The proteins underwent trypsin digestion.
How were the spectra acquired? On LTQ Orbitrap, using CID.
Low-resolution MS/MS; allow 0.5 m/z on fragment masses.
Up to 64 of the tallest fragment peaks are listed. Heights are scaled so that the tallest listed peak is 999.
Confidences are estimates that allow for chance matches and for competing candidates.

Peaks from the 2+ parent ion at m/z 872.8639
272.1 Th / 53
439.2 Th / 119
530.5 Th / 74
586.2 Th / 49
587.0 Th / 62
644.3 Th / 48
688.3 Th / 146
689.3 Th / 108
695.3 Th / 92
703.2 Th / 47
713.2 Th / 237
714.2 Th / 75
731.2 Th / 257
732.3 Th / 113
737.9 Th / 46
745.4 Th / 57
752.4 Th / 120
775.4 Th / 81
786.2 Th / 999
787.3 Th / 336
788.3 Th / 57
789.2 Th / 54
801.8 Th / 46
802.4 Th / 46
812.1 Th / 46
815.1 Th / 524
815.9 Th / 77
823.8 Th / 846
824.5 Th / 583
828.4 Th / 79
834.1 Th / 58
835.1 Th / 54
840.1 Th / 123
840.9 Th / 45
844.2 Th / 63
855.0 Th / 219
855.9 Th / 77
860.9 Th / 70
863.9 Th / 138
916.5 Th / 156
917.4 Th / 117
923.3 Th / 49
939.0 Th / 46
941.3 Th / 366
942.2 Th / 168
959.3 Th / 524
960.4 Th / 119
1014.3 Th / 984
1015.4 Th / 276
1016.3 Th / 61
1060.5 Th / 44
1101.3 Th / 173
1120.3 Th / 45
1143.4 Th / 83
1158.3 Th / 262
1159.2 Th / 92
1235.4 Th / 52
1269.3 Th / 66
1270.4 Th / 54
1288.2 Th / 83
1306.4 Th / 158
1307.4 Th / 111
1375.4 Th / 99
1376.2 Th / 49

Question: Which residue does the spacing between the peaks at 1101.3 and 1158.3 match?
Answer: gap=57.0; residue=glycine (G); residue mass=57.0

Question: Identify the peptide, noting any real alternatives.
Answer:
1. GIASEEGSPMPSYS(ph)PR (almost certain)

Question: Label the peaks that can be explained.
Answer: 272.1 y2 | 439.2 y3 | 688.3 y6-H3PO4 | 713.2 b8-H2O | 714.2 b8-H2O 13C | 731.2 b8 | 732.3 b8 13C | 752.4 y13²⁺ | 786.2 y6 | 787.3 y6 13C | 823.8 p-H3PO4²⁺ | 844.2 y15²⁺ | 863.9 p-H2O²⁺ | 941.3 b10-H2O | 942.2 b10-H2O 13C | 959.3 b10 | 960.4 b10 13C | 1014.3 y8 | 1015.4 y8 13C | 1060.5 y10-H3PO4 | 1101.3 y9 | 1143.4 b12 | 1158.3 y10 | 1159.2 y10 13C | 1306.4 b13 | 1307.4 b13 13C | 1375.4 b14-H3PO4

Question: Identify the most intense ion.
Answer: At m/z 786.2: y6, corresponding to the last 6 residues (PSYSPR), charge 1+.